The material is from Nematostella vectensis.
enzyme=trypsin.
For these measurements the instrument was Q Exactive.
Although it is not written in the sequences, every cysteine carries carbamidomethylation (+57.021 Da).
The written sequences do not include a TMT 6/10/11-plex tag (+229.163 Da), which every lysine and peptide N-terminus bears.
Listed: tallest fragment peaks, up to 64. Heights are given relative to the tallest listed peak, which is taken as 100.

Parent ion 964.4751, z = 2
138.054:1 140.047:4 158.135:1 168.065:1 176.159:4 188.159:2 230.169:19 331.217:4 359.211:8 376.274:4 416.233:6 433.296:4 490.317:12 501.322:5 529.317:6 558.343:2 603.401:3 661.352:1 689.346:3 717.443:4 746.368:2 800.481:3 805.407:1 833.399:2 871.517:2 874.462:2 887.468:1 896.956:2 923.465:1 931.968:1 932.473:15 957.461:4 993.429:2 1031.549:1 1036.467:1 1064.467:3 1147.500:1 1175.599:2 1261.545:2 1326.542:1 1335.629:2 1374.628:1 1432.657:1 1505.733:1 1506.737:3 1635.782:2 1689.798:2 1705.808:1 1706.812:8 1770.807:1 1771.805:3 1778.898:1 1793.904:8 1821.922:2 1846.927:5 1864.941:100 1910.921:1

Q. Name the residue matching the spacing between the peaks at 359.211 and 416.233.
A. Difference 57.022, in line with glycine (G) (residue mass 57.021).

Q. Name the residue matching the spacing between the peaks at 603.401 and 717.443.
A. They sit 114.042 apart, and that matches asparagine (N) (residue mass 114.043).

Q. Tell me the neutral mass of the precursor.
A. Evaluating 2 × (m/z − 1.00728) gives 1926.936 Da.

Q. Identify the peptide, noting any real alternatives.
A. EGICGSCAM(ox)NIGGK - 99%

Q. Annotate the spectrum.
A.
m/z 230.169: intact tag
m/z 331.217: a1
m/z 359.211: b1
m/z 376.274: y1
m/z 416.233: b2
m/z 433.296: y2
m/z 490.317: y3
m/z 501.322: a3
m/z 529.317: b3
m/z 603.401: y4
m/z 661.352: a4
m/z 689.346: b4
m/z 717.443: y5
m/z 746.368: b5
m/z 800.481: y6-CH4SO
m/z 805.407: a6
m/z 833.399: b6
m/z 871.517: y7-CH4SO
m/z 932.473: parent-CH4SO++
m/z 993.429: b7
m/z 1031.549: y8-CH4SO
m/z 1036.467: a8
m/z 1064.467: b8
m/z 1147.500: b9-CH4SO
m/z 1175.599: y10-CH4SO
m/z 1261.545: b10-CH4SO
m/z 1335.629: y11-CH4SO
m/z 1374.628: b11-CH4SO
m/z 1505.733: y13-CH4SO

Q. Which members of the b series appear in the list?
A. b1, b2, b3, b4, b5, b6, b7 and b8.

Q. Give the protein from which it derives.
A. Succinate dehydrogenase [ubiquinone] iron-sulfur subunit, mitochondrial (NEMVEDRAFT_v1g181975, A7RU24), residues 97 to 110; it is shared, with other genes numbering 1.

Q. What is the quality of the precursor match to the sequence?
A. -0.6 ppm, based on a calculated m/z of 964.4756.